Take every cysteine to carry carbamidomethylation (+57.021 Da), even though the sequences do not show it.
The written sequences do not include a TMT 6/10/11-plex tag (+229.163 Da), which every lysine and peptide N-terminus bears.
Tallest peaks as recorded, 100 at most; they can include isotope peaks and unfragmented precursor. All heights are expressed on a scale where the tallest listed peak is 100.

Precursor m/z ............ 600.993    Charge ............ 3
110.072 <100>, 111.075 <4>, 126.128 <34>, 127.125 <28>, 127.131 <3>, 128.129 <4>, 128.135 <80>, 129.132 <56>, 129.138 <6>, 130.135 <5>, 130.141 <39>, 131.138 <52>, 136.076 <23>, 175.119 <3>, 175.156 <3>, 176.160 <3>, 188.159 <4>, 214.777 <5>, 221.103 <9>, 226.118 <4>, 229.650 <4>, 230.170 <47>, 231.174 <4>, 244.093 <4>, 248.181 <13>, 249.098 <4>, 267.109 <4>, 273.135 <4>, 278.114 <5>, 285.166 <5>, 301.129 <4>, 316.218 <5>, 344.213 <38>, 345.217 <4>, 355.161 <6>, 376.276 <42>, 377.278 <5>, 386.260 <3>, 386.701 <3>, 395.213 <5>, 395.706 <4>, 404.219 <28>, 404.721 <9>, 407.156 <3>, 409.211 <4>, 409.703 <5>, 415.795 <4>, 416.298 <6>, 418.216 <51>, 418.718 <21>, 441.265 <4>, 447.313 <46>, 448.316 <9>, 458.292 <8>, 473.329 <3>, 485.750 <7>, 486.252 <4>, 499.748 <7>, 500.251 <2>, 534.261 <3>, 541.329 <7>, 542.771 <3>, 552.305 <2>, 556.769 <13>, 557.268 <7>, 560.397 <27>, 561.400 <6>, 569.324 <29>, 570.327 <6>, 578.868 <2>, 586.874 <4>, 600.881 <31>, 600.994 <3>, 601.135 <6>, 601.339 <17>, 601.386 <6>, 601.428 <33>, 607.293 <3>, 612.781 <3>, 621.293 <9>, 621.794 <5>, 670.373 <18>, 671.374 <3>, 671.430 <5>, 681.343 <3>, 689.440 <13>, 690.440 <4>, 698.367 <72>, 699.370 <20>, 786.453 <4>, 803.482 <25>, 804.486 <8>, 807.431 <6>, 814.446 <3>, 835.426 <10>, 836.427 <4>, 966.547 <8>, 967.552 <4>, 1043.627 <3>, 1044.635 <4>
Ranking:
- NPQEHYNELAK, probability 99%
Molecular formula: C74[13C]8H127N19[15N]2O24 | Monoisotopic mass: 1799.9572 Da | Backbone bonds with an ion: 10 of 10 | Observed mass: 1799.957 Da | Order taken from the database: none
Marked peaks: imm. H (110.072), imm. H isotope (111.075), reporter (126.128), reporter (127.125), reporter (127.131), reporter (128.129), reporter (128.135), reporter (129.132), reporter (129.138), reporter (130.135), reporter (130.141), reporter (131.138), imm. Y (136.076), PQ internal (226.118), intact tag (230.170), intact tag isotope (231.174), NE internal (244.093), EH-H2O internal (249.098), EH internal (267.109), HY-CO internal (273.135), YN internal (278.114), HY internal (301.129), a1 (316.218), b1 (344.213), b1 isotope (345.217), PQE internal (355.161), y1 (376.276), y1 isotope (377.278), YNE internal (407.156), b5-H2O++ (409.211), b5-NH3++ (409.703), b5++ (418.216), b5++ isotope (418.718), b2 (441.265), y2 (447.313), y2 isotope (448.316), b6++ (499.748), b6++ isotope (500.251), a3 (541.329), y7++ (552.305), b7++ (556.769), b7++ isotope (557.268), y3 (560.397), y3 isotope (561.400), b3 (569.324), b3 isotope (570.327), p+++ (600.994), b8-NH3++ (612.781), b8++ (621.293), b8++ isotope (621.794), a4 (670.373), a4 isotope (671.374), y4-H2O (671.430), b4-NH3 (681.343), y4 (689.440), y4 isotope (690.440), b4 (698.367), b4 isotope (699.370), y5-NH3 (786.453), y5 (803.482), y5 isotope (804.486), a5 (807.431), b5 (835.426), b5 isotope (836.427), y6 (966.547), y6 isotope (967.552)

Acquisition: Protein cleavage by trypsin.